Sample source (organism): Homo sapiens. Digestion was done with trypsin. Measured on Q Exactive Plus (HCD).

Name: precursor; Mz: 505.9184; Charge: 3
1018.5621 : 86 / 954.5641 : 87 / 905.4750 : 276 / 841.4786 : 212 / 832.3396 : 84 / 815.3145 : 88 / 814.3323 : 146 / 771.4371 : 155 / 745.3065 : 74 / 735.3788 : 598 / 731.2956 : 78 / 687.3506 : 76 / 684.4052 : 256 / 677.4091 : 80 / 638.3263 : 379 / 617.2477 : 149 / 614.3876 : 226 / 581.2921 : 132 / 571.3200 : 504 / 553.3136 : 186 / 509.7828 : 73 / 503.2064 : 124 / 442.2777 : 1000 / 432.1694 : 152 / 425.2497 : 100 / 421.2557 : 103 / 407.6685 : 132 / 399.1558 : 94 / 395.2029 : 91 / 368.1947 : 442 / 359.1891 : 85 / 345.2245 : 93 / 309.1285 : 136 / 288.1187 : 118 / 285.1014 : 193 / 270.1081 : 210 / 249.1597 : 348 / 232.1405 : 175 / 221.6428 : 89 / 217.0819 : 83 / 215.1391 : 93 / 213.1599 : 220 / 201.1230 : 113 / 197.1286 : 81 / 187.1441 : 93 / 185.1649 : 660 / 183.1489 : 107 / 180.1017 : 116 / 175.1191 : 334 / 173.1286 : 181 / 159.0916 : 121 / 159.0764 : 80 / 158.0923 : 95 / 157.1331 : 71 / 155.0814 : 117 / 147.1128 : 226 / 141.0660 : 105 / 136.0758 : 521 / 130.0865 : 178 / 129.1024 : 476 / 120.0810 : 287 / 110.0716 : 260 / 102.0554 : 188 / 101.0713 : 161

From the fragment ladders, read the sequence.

Precursor (3+) at m/z 505.9184: neutral mass 1514.733 Da.

Reading the y ions from the C-terminus, with water plus a proton (19.018) as the start:
y1 175.1191: +156.1013 = R
y2 232.1405: +57.0214 = G
y3 345.2245: +113.0840 = L/I
y4 442.2777: +97.0532 = P
y5 571.3200: +129.0423 = E
y6 684.4052: +113.0852 = L/I
y7 771.4371: +87.0319 = S
From the last y ion to the whole peptide (MH+): 744.30 = a gap, left open

b series | from N-terminus | start H+ (1.007):
b2 285.1014: +284.0941 = a gap that could be H + M(+15.99)
b3 432.1694: +147.0680 = F
b4 503.2064: +71.0370 = A
b5 617.2477: +114.0413 = N
b6 745.3065: +128.0588 = Q
b7 832.3396: +87.0331 = S

These singly charged ions give only part of the sequence: {284.0941}FANQSLEPLGR. L is written for L/I.

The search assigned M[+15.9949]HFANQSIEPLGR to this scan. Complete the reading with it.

284.0941 = M[+15.9949]H (calculated 284.094)
The whole peptide comes to 1514.730 Da, against 1514.733 measured.

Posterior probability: 99%
Peak assignments:
- y1 +R, 175.1191
- y2 +G, 232.1405
- y3 +L, 345.2245
- y4 +P, 442.2777
- y4++, 221.6428
- y5 +E, 571.3200
- y6 +I, 684.4052
- y7 +S, 771.4371
- b2 +M[+15.9949]H, 285.1014
- b3 +F, 432.1694
- b4 +A, 503.2064
- b5 +N, 617.2477
- b5++, 309.1285
- b6 +Q, 745.3065
- b7 +S, 832.3396
- y1-NH3, 158.0923
- y4-NH3, 425.2497
- y5-H2O, 553.3136
- b7-H2O, 814.3323
- b7-NH3, 815.3145
- b7-H2O++, 407.6685
- imm Q, 101.0713
- imm E, 102.0554
- imm H, 110.0716
- imm F, 120.0810